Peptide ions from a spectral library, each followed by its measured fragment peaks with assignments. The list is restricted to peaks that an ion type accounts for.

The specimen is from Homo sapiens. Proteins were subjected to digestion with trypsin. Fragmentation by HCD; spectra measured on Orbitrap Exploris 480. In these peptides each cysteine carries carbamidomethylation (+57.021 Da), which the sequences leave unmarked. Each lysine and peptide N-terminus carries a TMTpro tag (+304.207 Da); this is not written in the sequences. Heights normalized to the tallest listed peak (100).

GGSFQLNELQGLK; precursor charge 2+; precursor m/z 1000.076
-----
mass_to_charge 120.081; intensity 24; ion immonium F
mass_to_charge 305.214; intensity 39; ion tag ion
mass_to_charge 357.176; intensity 6; ion internal-LNE
mass_to_charge 362.235; intensity 18; ion b1
mass_to_charge 419.257; intensity 9; ion b2
mass_to_charge 451.319; intensity 100; ion y1
mass_to_charge 478.294; intensity 6; ion a3
mass_to_charge 506.287; intensity 19; ion b3
mass_to_charge 564.403; intensity 23; ion y2
mass_to_charge 621.424; intensity 62; ion y3
mass_to_charge 625.363; intensity 10; ion a4
mass_to_charge 653.357; intensity 24; ion b4
mass_to_charge 732.460; intensity 13; ion y4-NH3
mass_to_charge 749.483; intensity 27; ion y4
mass_to_charge 753.421; intensity 15; ion a5
mass_to_charge 781.415; intensity 54; ion b5
mass_to_charge 862.565; intensity 15; ion y5
mass_to_charge 866.506; intensity 8; ion a6
mass_to_charge 894.500; intensity 30; ion b6
mass_to_charge 991.567; intensity 5; ion prec-NH3++
mass_to_charge 1008.541; intensity 28; ion b7
mass_to_charge 1105.654; intensity 22; ion y7
mass_to_charge 1109.589; intensity 5; ion a8
mass_to_charge 1137.584; intensity 38; ion b8
mass_to_charge 1218.737; intensity 12; ion y8
mass_to_charge 1250.667; intensity 22; ion b9
mass_to_charge 1251.674; intensity 28; ion b9 iso1
mass_to_charge 1378.724; intensity 15; ion b10
mass_to_charge 1379.731; intensity 24; ion b10 iso1
mass_to_charge 1435.746; intensity 6; ion b11
mass_to_charge 1548.831; intensity 6; ion b12
-----
Reliability: 0.99

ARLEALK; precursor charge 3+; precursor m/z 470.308
-----
mass_to_charge 305.214; intensity 8; ion tag ion
mass_to_charge 323.224; intensity 100; ion b3++
mass_to_charge 376.250; intensity 2; ion b1
mass_to_charge 387.743; intensity 2; ion b4++
mass_to_charge 451.319; intensity 12; ion y1
mass_to_charge 515.325; intensity 2; ion b2-NH3
mass_to_charge 564.402; intensity 4; ion y2
mass_to_charge 635.439; intensity 3; ion y3
mass_to_charge 757.453; intensity 2; ion b4-NH3
mass_to_charge 828.487; intensity 1; ion b5-NH3
-----
Reliability: 0.95

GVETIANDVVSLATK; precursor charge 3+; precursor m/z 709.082
-----
mass_to_charge 169.097; intensity 6; ion internal-VS-H2O
mass_to_charge 173.128; intensity 9; ion internal-SL-CO
mass_to_charge 185.128; intensity 5; ion internal-IA
mass_to_charge 186.087; intensity 10; ion internal-AN
mass_to_charge 187.107; intensity 9; ion internal-VS
mass_to_charge 201.123; intensity 9; ion internal-SL
mass_to_charge 202.082; intensity 4; ion internal-ND-CO
mass_to_charge 215.139; intensity 6; ion internal-TI
mass_to_charge 229.118; intensity 4; ion internal-VE
mass_to_charge 230.077; intensity 14; ion internal-ND
mass_to_charge 272.160; intensity 4; ion internal-SLA
mass_to_charge 301.114; intensity 42; ion internal-AND
mass_to_charge 303.200; intensity 5; ion y3-H2O++
mass_to_charge 305.214; intensity 19; ion tag ion
mass_to_charge 329.145; intensity 7; ion internal-NDV
mass_to_charge 362.236; intensity 5; ion b1
mass_to_charge 414.198; intensity 9; ion internal-IAND
mass_to_charge 451.319; intensity 71; ion y1
mass_to_charge 461.305; intensity 13; ion b2
mass_to_charge 552.367; intensity 82; ion y2
mass_to_charge 562.352; intensity 6; ion a3
mass_to_charge 590.346; intensity 32; ion b3
mass_to_charge 605.393; intensity 17; ion y3-H2O
mass_to_charge 623.404; intensity 77; ion y3
mass_to_charge 673.383; intensity 33; ion b4-H2O
mass_to_charge 691.393; intensity 100; ion b4
mass_to_charge 718.478; intensity 5; ion y4-H2O
mass_to_charge 736.486; intensity 18; ion y4
mass_to_charge 776.483; intensity 10; ion a5
mass_to_charge 786.467; intensity 16; ion b5-H2O
mass_to_charge 804.477; intensity 85; ion b5
mass_to_charge 823.520; intensity 41; ion y5
mass_to_charge 875.514; intensity 42; ion b6
mass_to_charge 904.578; intensity 7; ion y6-H2O
mass_to_charge 922.588; intensity 22; ion y6
mass_to_charge 989.558; intensity 7; ion b7
mass_to_charge 1104.584; intensity 50; ion b8
mass_to_charge 1203.655; intensity 11; ion b9
mass_to_charge 1302.726; intensity 4; ion b10
mass_to_charge 1371.747; intensity 7; ion b11-H2O
-----
Reliability: 0.99

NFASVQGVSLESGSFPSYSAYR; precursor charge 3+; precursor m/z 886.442
-----
mass_to_charge 120.081; intensity 26; ion immonium F
mass_to_charge 136.075; intensity 11; ion immonium Y
mass_to_charge 157.097; intensity 6; ion internal-GV
mass_to_charge 158.092; intensity 5; ion y1-NH3
mass_to_charge 159.113; intensity 5; ion internal-SV-CO
mass_to_charge 167.081; intensity 3; ion internal-PS-H2O
mass_to_charge 169.097; intensity 3; ion internal-SV-H2O
mass_to_charge 173.128; intensity 19; ion internal-SL-CO
mass_to_charge 175.119; intensity 25; ion y1
mass_to_charge 185.092; intensity 4; ion internal-PS
mass_to_charge 186.087; intensity 11; ion internal-QG
mass_to_charge 187.107; intensity 6; ion internal-SV
mass_to_charge 201.123; intensity 10; ion internal-SL
mass_to_charge 226.118; intensity 8; ion internal-GVS-H2O
mass_to_charge 228.134; intensity 10; ion internal-VQ
mass_to_charge 243.133; intensity 6; ion internal-LE
mass_to_charge 244.129; intensity 7; ion internal-GVS
mass_to_charge 285.155; intensity 8; ion internal-VQG
mass_to_charge 305.214; intensity 11; ion tag ion
mass_to_charge 315.166; intensity 3; ion internal-SVQ
mass_to_charge 321.155; intensity 5; ion y2-NH3
mass_to_charge 330.165; intensity 7; ion internal-SLE
mass_to_charge 338.182; intensity 5; ion y2
mass_to_charge 372.187; intensity 4; ion internal-SVQG
mass_to_charge 409.219; intensity 6; ion y3
mass_to_charge 419.257; intensity 12; ion b1
mass_to_charge 422.203; intensity 3; ion y7++
mass_to_charge 435.187; intensity 4; ion internal-PSYS
mass_to_charge 496.249; intensity 10; ion y4
mass_to_charge 506.224; intensity 3; ion internal-PSYSA
mass_to_charge 538.330; intensity 3; ion a2
mass_to_charge 566.325; intensity 22; ion b2
mass_to_charge 609.366; intensity 3; ion a3
mass_to_charge 637.362; intensity 45; ion b3
mass_to_charge 659.312; intensity 5; ion y5
mass_to_charge 696.399; intensity 4; ion a4
mass_to_charge 706.383; intensity 52; ion b4-H2O
mass_to_charge 724.394; intensity 86; ion b4
mass_to_charge 746.344; intensity 9; ion y6
mass_to_charge 795.467; intensity 10; ion a5
mass_to_charge 805.451; intensity 19; ion b5-H2O
mass_to_charge 823.461; intensity 66; ion b5
mass_to_charge 825.389; intensity 4; ion y15++
mass_to_charge 826.370; intensity 7; ion y7-NH3
mass_to_charge 843.398; intensity 100; ion y7
mass_to_charge 923.523; intensity 4; ion a6
mass_to_charge 951.520; intensity 33; ion b6
mass_to_charge 990.466; intensity 20; ion y8
mass_to_charge 1008.542; intensity 44; ion b7
mass_to_charge 1077.498; intensity 20; ion y9
mass_to_charge 1079.616; intensity 4; ion a8
mass_to_charge 1107.611; intensity 21; ion b8
mass_to_charge 1134.520; intensity 41; ion y10
mass_to_charge 1176.631; intensity 12; ion b9-H2O
mass_to_charge 1194.640; intensity 7; ion b9
mass_to_charge 1203.543; intensity 6; ion y11-H2O
mass_to_charge 1221.552; intensity 50; ion y11
mass_to_charge 1332.585; intensity 8; ion y12-H2O
mass_to_charge 1350.594; intensity 34; ion y12
mass_to_charge 1463.678; intensity 11; ion y13
mass_to_charge 1550.711; intensity 17; ion y14
mass_to_charge 1706.801; intensity 3; ion y16
-----
Reliability: 0.99

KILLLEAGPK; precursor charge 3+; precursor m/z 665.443
-----
mass_to_charge 305.214; intensity 45; ion tag ion
mass_to_charge 369.260; intensity 12; ion b1++
mass_to_charge 425.802; intensity 52; ion b2++
mass_to_charge 451.319; intensity 81; ion y1
mass_to_charge 459.780; intensity 8; ion y6++
mass_to_charge 482.345; intensity 88; ion b3++
mass_to_charge 538.886; intensity 50; ion b4++
mass_to_charge 548.370; intensity 7; ion y2
mass_to_charge 850.597; intensity 15; ion b2
mass_to_charge 918.553; intensity 100; ion y6
mass_to_charge 935.684; intensity 6; ion a3
mass_to_charge 963.684; intensity 21; ion b3
mass_to_charge 1031.639; intensity 12; ion y7
mass_to_charge 1076.769; intensity 12; ion b4
-----
Reliability: 0.90